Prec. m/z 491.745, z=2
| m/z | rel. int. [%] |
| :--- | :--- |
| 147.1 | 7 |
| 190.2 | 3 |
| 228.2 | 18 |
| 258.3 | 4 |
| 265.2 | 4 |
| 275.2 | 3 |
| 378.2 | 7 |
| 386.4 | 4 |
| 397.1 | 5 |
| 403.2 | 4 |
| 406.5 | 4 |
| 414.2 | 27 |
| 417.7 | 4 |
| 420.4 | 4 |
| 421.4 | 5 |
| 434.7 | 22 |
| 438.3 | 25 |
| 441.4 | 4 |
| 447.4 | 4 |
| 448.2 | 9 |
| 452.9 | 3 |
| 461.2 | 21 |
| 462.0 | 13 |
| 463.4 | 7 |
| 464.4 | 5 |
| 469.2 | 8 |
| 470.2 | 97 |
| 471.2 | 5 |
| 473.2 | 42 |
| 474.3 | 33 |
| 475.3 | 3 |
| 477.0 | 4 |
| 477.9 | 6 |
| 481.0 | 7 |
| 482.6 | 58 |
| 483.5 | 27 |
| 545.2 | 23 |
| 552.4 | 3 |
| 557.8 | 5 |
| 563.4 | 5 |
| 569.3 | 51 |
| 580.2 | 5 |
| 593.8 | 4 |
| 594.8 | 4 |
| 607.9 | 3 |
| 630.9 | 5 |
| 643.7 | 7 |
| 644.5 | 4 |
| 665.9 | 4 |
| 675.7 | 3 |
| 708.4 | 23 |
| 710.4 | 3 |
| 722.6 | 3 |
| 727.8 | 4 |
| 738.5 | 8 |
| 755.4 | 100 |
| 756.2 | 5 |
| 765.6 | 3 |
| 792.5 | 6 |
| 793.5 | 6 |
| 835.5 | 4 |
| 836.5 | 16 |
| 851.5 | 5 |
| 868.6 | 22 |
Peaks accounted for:
147.1,y1
228.2,b2
258.3,y2-NH3
275.2,y2
414.2,b3
434.7,y6++
438.3,y3
482.6,parent-H2O++
545.2,b4
569.3,y4
708.4,b5
755.4,y5
756.2,y5 M+1
836.5,b6
851.5,y6-NH3
868.6,y6
Proposed sequence: (carb)-ALWMYQK 0.90
Modifications: carbamylation on the N-terminus; Bonds covered: 6 of 6; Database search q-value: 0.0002; Source protein: Acetoin:2,6-dichlorophenolindophenol oxidoreductase subunit alpha (acoA, O31404); Neutral mass: 981.475 Da

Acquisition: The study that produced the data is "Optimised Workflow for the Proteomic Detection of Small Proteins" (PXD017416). Sampled organism(s): Bacillus subtilis subsp. subtilis str. 168. Sample conditions: strain: 168 trp+; material: cells; extract: Lys-C digest; method: LTQ Orbitrap Elite, CID. The peptide ions were fragmented by CID. The fragment scans are low resolution (about ±0.5 m/z).